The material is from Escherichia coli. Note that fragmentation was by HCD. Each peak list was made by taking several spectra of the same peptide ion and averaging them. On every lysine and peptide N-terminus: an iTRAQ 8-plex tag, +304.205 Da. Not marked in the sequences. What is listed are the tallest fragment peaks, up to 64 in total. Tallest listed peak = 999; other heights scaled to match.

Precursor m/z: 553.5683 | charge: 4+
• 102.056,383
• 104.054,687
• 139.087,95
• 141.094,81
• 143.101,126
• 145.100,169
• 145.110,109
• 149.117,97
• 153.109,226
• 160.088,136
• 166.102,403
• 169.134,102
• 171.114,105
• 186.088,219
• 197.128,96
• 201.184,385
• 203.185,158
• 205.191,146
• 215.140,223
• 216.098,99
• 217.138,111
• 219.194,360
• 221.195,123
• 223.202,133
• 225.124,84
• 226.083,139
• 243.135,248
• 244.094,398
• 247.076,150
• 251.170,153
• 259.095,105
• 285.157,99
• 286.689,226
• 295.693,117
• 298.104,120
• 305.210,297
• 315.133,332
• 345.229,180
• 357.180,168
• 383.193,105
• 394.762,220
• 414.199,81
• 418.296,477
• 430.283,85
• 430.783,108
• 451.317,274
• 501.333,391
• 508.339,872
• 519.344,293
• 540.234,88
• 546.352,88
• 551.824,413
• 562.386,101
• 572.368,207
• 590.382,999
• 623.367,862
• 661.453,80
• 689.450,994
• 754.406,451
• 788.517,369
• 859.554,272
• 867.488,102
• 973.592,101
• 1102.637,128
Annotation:
mz,ion
451.317,y1
508.339,y2
623.367,y3
754.406,y4
867.488,y5
418.296,b1
519.344,b2
590.382,b3
689.450,b4
788.517,b5
859.554,b6
973.592,b7
1102.637,b8
501.333,b2-H2O
572.368,b3-H2O
562.386,a3
661.453,a4
171.114,internal-AV
186.088,internal-AN
215.140,internal-EL-CO
216.098,internal-NE-CO
225.124,internal-EL-H2O
226.083,internal-NE-H2O
243.135,internal-EL
244.094,internal-NE
247.076,internal-MD
285.157,internal-VAN
315.133,internal-ANE
357.180,internal-NEL
414.199,internal-VANE
102.056,Imm-E
104.054,Imm-M
305.210,whole tag
Top hit: LTAVVANELEIMDGK, 0.99
Calculated monoisotopic mass: 2210.2442 Da | Bonds covered: 13 of 14 | Protein's organism: Escherichia coli